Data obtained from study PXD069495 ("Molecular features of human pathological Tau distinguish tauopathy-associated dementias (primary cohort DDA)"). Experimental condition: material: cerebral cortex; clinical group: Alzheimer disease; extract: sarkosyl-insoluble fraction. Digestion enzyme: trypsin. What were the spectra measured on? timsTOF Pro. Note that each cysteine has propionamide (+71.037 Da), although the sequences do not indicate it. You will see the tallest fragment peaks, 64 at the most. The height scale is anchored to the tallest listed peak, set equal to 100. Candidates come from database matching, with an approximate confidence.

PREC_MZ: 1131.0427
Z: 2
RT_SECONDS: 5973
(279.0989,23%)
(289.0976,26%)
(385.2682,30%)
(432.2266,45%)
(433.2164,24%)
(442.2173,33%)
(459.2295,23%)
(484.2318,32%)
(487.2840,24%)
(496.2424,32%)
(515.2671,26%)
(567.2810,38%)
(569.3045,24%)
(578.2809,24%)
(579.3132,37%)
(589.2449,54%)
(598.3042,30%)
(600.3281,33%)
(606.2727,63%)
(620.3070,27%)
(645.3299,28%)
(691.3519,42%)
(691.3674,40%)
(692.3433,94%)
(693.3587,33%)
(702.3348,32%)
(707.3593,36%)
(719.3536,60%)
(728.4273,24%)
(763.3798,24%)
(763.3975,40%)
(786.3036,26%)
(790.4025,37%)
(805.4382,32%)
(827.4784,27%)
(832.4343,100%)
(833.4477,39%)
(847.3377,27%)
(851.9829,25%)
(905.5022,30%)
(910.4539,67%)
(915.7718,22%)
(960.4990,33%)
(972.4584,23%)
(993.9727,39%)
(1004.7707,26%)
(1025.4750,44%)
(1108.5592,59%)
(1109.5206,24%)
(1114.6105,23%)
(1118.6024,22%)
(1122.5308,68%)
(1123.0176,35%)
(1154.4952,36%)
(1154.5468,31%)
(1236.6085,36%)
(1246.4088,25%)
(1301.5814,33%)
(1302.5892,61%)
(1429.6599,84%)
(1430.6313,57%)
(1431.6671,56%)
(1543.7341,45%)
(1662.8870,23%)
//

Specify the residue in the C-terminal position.
R (arginine).

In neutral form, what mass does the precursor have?
From (m/z − 1.00728) × 2 we get 2260.071 Da.

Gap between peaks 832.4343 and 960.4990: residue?
Taking the difference yields 128.0647, in agreement with glutamine (Q), residue mass 128.0586.

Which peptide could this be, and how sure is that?
FGINCLIQFEDFANANAFR, 99%

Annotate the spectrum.
b4 432.23
INCL internal 515.27
b5-17 589.24
b5 606.27
y6 692.34
b6-17 702.33
b6 719.35
y7 763.38
b7 832.43
y8 910.45
b8 960.50
y16(2+) 972.46
y9 1025.48
precursor-17(2+) 1122.53
b10 1236.61
y11 1301.58
y12 1429.66

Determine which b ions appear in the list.
b4, b5, b6, b7, b8 and b10.

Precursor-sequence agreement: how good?
The computed m/z is 1131.0440; the error is therefore -1.2 ppm.

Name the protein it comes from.
NADP-dependent malic enzyme, mitochondrial (ME3, Q16798), residues 271 to 289.